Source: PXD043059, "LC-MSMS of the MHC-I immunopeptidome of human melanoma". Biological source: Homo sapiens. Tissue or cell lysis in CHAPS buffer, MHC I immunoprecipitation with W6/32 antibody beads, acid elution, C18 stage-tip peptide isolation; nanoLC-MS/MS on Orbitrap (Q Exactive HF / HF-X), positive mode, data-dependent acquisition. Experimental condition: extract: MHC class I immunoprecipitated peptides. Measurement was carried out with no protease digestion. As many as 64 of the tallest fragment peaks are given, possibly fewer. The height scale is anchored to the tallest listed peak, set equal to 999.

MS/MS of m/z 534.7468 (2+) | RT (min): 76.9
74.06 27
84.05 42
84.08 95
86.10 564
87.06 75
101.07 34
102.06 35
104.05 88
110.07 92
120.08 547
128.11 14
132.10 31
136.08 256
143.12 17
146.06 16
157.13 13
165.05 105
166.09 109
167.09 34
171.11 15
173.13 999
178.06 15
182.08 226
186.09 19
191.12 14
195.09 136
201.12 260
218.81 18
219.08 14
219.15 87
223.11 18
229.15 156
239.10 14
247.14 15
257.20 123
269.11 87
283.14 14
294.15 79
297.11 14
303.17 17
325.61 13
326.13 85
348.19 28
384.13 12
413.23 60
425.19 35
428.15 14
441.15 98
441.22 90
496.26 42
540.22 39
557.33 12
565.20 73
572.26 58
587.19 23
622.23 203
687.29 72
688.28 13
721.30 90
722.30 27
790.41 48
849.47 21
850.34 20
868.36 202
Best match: SLFVGHMDY
Est. probability: 0.99
Elemental formula: C49H69N11O14S
Error: +4.1 ppm
Share of listed intensity explained: 73%
Backbone bonds with an ion: 7 of 8
Protein: GTP-binding protein 4 (GTPBP4, Q9BZE4)
Position in protein: 204-212
Species: Homo sapiens
Observed mass: 1067.479 Da
Residues whose order the peaks leave open: S1-L2
Identified fragments:
* 86.10 = imm(L/I)
* 104.05 = imm(M)
* 110.07 = imm(H)
* 120.08 = imm(F)
* 136.08 = imm(Y)
* 167.09 = internal GH-CO
* 173.13 = a2
* 182.08 = y1
* 195.09 = internal GH
* 201.12 = b2
* 219.15 = internal FV-CO
* 247.14 = internal FV
* 294.15 = internal VGH
* 297.11 = y2
* 326.13 = internal GHM
* 348.19 = b3
* 425.19 = internal VGHM
* 428.15 = y3
* 441.15 = internal GHMD
* 441.22 = internal FVGH
* 565.20 = y4
* 622.23 = y5
* 721.30 = y6
* 850.34 = y7-H2O
* 868.36 = y7